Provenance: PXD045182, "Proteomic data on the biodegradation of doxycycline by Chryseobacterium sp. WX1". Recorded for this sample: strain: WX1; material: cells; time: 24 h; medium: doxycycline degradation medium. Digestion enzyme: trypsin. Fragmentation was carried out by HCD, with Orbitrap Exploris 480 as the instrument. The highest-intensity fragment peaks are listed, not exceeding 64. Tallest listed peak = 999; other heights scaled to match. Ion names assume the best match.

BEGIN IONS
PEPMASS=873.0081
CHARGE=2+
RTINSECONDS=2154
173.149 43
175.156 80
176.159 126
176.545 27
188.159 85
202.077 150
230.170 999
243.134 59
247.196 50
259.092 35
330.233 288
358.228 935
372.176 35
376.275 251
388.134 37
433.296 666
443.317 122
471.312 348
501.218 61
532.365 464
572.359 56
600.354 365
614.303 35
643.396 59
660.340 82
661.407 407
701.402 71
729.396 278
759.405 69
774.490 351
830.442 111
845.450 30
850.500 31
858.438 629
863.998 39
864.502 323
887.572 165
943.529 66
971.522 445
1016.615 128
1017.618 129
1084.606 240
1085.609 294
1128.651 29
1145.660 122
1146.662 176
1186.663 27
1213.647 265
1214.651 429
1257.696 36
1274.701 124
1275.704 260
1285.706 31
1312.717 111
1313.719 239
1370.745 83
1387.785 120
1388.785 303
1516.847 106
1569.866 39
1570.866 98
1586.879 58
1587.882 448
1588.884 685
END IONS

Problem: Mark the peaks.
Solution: 230.170 is cleaved tag | 243.134 is internal IE | 259.092 is internal EE | 330.233 is a1 | 358.228 is b1 | 372.176 is internal IEE | 376.275 is y1 | 388.134 is internal EEE | 433.296 is y2 | 443.317 is a2 | 471.312 is b2 | 501.218 is internal IEEE | 532.365 is y3 | 572.359 is a3 | 600.354 is b3 | 643.396 is y4-H2O | 661.407 is y4 | 701.402 is a4 | 729.396 is b4 | 774.490 is y5 | 830.442 is a5 | 858.438 is b5 | 863.998 is precursor-H2O++ | 887.572 is y6 | 943.529 is a6 | 971.522 is b6 | 1016.615 is y7 | 1017.618 is y7 iso1 | 1084.606 is b7 | 1085.609 is b7 iso1 | 1145.660 is y8 | 1213.647 is b8 | 1274.701 is y9 | 1312.717 is b9 | 1387.785 is y10

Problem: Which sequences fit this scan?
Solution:
#1 [TMT6plex]-QIEEEIIEVGK[TMT6plex]: near certain

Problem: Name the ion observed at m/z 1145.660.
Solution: The ion at m/z 1145.660 is y8, corresponding to the last 8 residues (EEIIEVGK), charge 1+.

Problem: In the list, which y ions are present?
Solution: y1, y2, y3, y4, y5, y6, y7, y8, y9 and y10.

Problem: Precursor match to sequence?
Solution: From the calculated m/z, 873.0085, an error of -0.4 ppm follows.